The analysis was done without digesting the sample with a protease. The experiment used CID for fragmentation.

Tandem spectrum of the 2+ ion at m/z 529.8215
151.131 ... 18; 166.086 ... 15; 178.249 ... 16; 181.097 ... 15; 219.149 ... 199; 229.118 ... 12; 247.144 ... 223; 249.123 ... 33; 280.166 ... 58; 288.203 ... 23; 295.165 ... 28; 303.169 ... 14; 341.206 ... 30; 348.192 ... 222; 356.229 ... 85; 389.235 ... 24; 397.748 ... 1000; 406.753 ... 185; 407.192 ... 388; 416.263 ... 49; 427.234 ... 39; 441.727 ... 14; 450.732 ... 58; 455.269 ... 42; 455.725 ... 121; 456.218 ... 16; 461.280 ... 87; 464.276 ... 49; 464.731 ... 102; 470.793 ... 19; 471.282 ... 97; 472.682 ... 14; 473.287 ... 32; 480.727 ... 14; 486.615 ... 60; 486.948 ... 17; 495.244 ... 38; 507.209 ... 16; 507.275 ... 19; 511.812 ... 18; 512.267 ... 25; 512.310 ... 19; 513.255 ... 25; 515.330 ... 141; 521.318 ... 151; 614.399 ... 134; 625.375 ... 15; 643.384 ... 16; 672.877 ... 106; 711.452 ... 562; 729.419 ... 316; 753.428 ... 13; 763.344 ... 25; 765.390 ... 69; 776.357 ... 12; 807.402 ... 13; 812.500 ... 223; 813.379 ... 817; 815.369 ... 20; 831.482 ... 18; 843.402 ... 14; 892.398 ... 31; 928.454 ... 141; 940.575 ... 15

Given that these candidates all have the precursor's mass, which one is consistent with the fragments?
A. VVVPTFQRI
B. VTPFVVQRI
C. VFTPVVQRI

C. The b and y ions that match come to 4 for A, 6 for B and 12 for C.

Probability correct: 0.99
Identified fragments: a2 (219.149); b2 (247.144); int. FT (249.123); y2 (288.203); b3 (348.192); y6++ (356.229); y7-H2O++ (397.748); y7++ (406.753); y3 (416.263); b4-H2O (427.234); b8-H2O++ (455.269); b8++ (464.276); y8-H2O++ (471.282); y4 (515.330); y5 (614.399); b6-H2O (625.375); b6 (643.384); y6 (711.452); b7-H2O (753.428); y7 (812.500)